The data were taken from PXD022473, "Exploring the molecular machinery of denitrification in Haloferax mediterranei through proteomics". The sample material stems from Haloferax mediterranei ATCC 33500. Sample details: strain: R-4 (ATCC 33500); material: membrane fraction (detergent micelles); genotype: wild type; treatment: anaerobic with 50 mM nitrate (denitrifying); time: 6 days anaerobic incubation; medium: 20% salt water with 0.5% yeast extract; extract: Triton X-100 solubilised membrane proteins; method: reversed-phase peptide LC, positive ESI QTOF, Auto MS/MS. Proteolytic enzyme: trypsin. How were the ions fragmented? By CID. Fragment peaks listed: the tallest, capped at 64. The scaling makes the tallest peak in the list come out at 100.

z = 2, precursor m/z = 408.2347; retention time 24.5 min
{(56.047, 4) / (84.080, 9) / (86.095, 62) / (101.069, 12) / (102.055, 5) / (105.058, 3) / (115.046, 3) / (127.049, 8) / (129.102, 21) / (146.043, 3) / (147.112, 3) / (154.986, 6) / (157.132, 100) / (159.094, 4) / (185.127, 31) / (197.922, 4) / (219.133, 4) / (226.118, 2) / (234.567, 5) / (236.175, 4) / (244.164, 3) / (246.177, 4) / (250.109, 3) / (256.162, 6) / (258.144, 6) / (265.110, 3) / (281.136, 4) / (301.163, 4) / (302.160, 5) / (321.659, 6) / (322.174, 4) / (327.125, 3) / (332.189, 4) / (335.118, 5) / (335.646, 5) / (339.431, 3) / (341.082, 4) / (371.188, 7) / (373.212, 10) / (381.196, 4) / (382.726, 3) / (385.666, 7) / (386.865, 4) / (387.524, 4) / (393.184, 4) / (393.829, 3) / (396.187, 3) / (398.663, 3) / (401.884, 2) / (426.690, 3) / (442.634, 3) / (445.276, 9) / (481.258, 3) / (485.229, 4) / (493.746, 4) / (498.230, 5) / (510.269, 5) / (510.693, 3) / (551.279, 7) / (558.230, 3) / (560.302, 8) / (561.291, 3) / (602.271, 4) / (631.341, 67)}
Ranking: {"AIADIGQK": "99%"}
Modifications: none | Precursor mass error: -0.0 ppm | Matched intensity: 63% | Bonds covered: 5 of 7 | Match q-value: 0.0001 | Protein match: Nucleotide pyrophosphatase (HFX_1590, I3R4Y6) | Residues: 330-337 | Observed mass: 814.455 Da
Peaks accounted for: immonium K-NH3 (84.080); immonium L/I (86.095); immonium Q (101.069); y1-H2O (129.102); y1 (147.112); a2 (157.132); b2 (185.127); b3 (256.162); y2-NH3 (258.144); y3 (332.189); b4 (371.188); y4 (445.276); y5 (560.302); y6 (631.341)